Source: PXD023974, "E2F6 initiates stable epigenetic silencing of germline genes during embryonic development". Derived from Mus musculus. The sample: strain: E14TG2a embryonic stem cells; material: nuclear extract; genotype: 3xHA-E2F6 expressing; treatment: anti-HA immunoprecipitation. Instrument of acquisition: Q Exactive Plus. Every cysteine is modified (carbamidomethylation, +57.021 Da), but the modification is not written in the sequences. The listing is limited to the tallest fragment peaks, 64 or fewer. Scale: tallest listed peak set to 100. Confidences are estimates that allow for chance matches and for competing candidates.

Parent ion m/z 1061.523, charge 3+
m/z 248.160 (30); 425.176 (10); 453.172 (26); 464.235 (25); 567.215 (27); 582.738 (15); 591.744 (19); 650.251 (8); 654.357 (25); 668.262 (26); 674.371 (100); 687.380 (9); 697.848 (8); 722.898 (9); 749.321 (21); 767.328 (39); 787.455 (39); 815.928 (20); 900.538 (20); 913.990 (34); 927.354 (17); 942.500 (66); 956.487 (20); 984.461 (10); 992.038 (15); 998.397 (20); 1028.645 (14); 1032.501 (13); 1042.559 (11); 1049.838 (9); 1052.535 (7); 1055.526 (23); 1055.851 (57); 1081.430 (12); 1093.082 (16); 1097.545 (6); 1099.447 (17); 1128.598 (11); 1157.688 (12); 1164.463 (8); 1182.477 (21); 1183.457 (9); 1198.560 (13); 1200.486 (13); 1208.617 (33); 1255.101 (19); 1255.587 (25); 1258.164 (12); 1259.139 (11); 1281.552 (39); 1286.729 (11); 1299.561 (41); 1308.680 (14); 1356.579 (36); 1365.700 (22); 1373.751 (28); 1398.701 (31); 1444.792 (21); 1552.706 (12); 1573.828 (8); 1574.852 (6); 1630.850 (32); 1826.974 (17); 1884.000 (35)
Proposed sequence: DAEHNTVCATTVGPVGEASEEKILPISETK
Certainty: firm
Modifications: only the fixed ones; Calculated monoisotopic mass: 3181.5449 Da; Matched intensity: 87%; Backbone bonds with an ion: 21 of 29; Protein: Protein SON (Son, Q9QX47); Residues: 1573-1602; Measured neutral mass: 3181.547 Da
Peak identities: y2 +TK (248.160) | y4 +SE (464.235) | y6 +PI (674.371) | y7 +L (787.455) | y8 +I (900.538) | y11 +EEK (1286.729) | y12 +S (1373.751) | y12²⁺ (687.380) | y13 +A (1444.792) | y13²⁺ (722.898) | y14 +E (1573.828) | y15 +G (1630.850) | y15²⁺ (815.928) | y17 +PV (1826.974) | y17²⁺ (913.990) | y18 +G (1884.000) | y18²⁺ (942.500) | y19²⁺ +V (992.038) | y20²⁺ +T (1042.559) | y21²⁺ +T (1093.082) | y22²⁺ +A (1128.598) | y23²⁺ +C (1208.617) | y25²⁺ +TV (1308.680) | y26²⁺ +N (1365.700) | y27³⁺ +H (956.487) | b4 (453.172) | b5 +N (567.215) | b6 +T (668.262) | b7 +V (767.328) | b8 +C (927.354) | b9 +A (998.397) | b10 +T (1099.447) | b11 +T (1200.486) | b12 +V (1299.561) | b13 +G (1356.579) | b15 +PV (1552.706) | b23²⁺ (1198.560) | b24²⁺ +L (1255.101) | b6-H2O (650.251) | b7-H2O (749.321) | b10-H2O (1081.430) | b11-H2O (1182.477) | b11-NH3 (1183.457) | b11-H2O²⁺ (591.744) | b12-H2O (1281.552) | a4 (425.176) | precursor-H2O³⁺ (1055.526) | precursor-NH3³⁺ (1055.851) | b24²⁺+i (1255.587) | y14+i (1574.852)